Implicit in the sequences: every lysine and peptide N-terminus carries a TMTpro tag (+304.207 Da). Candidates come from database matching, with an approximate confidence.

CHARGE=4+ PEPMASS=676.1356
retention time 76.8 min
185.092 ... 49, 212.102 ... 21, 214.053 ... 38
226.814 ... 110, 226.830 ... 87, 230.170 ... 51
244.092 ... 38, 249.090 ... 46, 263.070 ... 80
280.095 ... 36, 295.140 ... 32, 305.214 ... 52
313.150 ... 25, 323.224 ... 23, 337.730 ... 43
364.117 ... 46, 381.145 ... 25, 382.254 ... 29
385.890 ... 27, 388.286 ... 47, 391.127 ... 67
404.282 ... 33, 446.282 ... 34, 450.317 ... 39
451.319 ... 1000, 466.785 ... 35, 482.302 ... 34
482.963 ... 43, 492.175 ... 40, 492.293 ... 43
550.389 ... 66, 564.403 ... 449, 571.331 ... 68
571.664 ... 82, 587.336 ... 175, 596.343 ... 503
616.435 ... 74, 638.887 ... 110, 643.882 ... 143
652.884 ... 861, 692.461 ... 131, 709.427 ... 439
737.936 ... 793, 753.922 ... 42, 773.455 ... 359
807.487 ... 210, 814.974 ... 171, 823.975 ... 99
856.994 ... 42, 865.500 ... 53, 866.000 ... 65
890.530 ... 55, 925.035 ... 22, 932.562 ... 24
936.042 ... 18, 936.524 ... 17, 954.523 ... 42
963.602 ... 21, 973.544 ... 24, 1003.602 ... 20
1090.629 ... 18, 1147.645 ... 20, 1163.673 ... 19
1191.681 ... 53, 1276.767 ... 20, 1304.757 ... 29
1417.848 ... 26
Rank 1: RQPFVASTLLGATTM[Oxidation]DQLK
P(correct): 99%
Precursor error: +0.1 ppm
Matched intensity: 80%
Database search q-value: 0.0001
Order taken from the database: R1-V5
Labelled peaks:
mz,ion
451.319,y1
652.884,b9²⁺
737.936,b11²⁺
596.343,b8²⁺
564.403,y2
709.427,b10²⁺
773.455,b12²⁺
807.487,y4
587.336,b8-H2O²⁺
814.974,b13-H2O²⁺
643.882,b9-H2O²⁺
692.461,y3
823.975,b13²⁺
263.070,M[Oxidation]D internal
391.127,M[Oxidation]DQ internal
866.000,b14-H2O²⁺ iso1
890.530,y5-CH4SO
1191.681,b8
865.500,b14-H2O²⁺
305.214,tag ion
364.117,TM[Oxidation]D internal
249.090,TM[Oxidation] internal
954.523,y5
492.175,TM[Oxidation]DQ internal
244.092,DQ internal
466.785,b5²⁺
1304.757,b9
1417.848,b10
932.562,b5
1003.602,b6
1276.767,a9
1090.629,b7

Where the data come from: Enzymatic digestion was performed using trypsin. Acquisition instrument: Orbitrap Fusion Lumos.